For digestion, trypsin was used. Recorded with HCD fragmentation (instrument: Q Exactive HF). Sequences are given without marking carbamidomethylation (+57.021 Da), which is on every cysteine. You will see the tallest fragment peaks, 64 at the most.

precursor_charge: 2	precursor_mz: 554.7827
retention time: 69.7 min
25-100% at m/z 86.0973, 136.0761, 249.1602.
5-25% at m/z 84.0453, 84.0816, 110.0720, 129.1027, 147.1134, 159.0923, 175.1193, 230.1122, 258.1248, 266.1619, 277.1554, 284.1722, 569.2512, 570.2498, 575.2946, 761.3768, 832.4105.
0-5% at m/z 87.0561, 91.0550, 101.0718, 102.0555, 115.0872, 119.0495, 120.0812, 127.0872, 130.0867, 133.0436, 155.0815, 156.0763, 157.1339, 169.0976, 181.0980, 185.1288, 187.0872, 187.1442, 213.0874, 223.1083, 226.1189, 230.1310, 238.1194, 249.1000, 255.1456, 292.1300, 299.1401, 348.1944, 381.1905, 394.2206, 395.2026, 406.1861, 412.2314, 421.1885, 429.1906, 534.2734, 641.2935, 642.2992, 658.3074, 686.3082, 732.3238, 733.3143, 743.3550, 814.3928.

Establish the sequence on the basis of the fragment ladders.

At charge 2+, a precursor m/z of 554.7827 gives a neutral mass of 1107.551 Da.

y fragments, read from the C-terminus, starting with one water and one proton (19.018):
y1 147.1134: +128.0956 = K
y2 284.1722: +137.0588 = H
y3 412.2314: +128.0592 = Q
y4 575.2946: +163.0632 = Y
y5 761.3768: +186.0822 = W
y6 832.4105: +71.0337 = A
Spacing between the final y ion and MH+: 276.15 = maybe L/I + Y; order not shown

b series, N-terminal residue first, counted from a proton (1.007):
b2 277.1554: +276.1481 = maybe L/I + Y; order not shown
b3 348.1944: +71.0390 = A
b4 534.2734: +186.0790 = W

Combined: <276.1481>AWYQHK. These steps give only the mass of each gap.

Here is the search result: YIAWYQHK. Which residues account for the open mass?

Gap 276.1481 -> YI (276.147)
Calculated mass 1107.550 Da; observed 1107.551 Da.

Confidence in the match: very high, 99%
Ion assignments: imm Y at 136.0761; imm L/I at 86.0973; a2+ at 249.1602; y1-H2O+ at 129.1027; imm H at 110.0720; y6+ at 832.4105; y2+ at 284.1722; b2+ at 277.1554; imm K-NH3 at 84.0816; y4+ at 575.2946; y2-H2O+ at 266.1619; internal-AW at 258.1248; y1+ at 147.1134; y5+ at 761.3768; imm Q-NH3 at 84.0453; imm W at 159.0923; y1-NH3+ at 130.0867; y3-H2O+ at 394.2206; internal-IA at 185.1288; y3-NH3+ at 395.2026; internal-IA-CO at 157.1339; b3+ at 348.1944; imm Q at 101.0718; internal-YQH at 429.1906; internal-YQ at 292.1300; y3+ at 412.2314; b4+ at 534.2734; internal-AWY at 421.1885; y5++ at 381.1905; internal-AW-CO at 230.1310